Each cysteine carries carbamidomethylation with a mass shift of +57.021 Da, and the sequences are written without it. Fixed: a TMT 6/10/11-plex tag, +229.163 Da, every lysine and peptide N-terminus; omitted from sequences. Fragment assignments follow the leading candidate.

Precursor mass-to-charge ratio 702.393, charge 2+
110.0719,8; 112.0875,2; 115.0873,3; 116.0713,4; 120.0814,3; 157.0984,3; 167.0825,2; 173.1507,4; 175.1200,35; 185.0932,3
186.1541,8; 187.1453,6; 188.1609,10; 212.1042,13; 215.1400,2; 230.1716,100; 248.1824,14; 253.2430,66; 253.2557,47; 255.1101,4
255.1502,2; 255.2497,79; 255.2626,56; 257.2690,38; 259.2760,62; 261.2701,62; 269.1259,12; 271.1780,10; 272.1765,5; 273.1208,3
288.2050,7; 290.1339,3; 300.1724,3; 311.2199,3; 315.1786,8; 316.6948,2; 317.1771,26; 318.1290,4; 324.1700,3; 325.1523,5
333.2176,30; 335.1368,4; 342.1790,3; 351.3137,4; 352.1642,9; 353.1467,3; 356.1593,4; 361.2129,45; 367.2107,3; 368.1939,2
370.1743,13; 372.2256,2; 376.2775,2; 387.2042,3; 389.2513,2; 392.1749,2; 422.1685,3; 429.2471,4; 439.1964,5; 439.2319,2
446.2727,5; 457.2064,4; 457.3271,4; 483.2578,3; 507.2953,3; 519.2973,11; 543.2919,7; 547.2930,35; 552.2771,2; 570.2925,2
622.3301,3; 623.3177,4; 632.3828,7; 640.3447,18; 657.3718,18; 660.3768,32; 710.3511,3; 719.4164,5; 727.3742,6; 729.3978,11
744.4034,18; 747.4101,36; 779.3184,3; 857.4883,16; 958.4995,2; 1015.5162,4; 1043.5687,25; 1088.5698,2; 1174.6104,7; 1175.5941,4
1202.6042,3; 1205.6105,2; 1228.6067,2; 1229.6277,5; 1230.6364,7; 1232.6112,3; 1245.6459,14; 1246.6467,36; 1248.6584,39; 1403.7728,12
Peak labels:
- imm. R-17, 112.0875
- y1, 175.1200
- cleaved tag, 230.1716
- internal-NGT-18, 255.1101
- internal-PNG, 269.1259
- y2-17, 271.1780
- internal-NGT, 273.1208
- y2, 288.2050
- a1, 333.2176
- internal-SPNG, 356.1593
- b1, 361.2129
- internal-PNGT, 370.1743
- y3-17, 372.2256
- internal-WLS, 387.2042
- y3, 389.2513
- y8(2+), 429.2471
- y4, 446.2727
- internal-PNGTI, 483.2578
- a2, 519.2973
- y5-17, 543.2919
- b2, 547.2930
- a3, 632.3828
- y6-17, 640.3447
- y6, 657.3718
- b3, 660.3768
- a4, 719.4164
- y7-17, 727.3742
- b4-18, 729.3978
- y7, 744.4034
- b4, 747.4101
- y8, 857.4883
- b6, 958.4995
- y9, 1043.5687
- p, 1403.7728
Peptide matches:
#1 MWLSPNGTIR [0.99]
Mods: only the fixed ones
Calculated monoisotopic mass: 1402.7594 Da
Explained intensity: 42%
Backbone bonds with an ion: 8 of 9
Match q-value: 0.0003
Observed mass: 1402.771 Da

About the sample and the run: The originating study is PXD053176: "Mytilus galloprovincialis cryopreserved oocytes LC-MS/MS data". The sample comes from Mytilus galloprovincialis. Recorded for this sample: material: oocytes; multiplexed conditions: seawater control, DMSO 1.5 M, ethylene glycol 1.5 M, each cryoprotectant with flash freezing or monitored slow freezing; fraction: 8. Protein digestion was performed with trypsin. The spectra were recorded on LTQ Orbitrap Elite.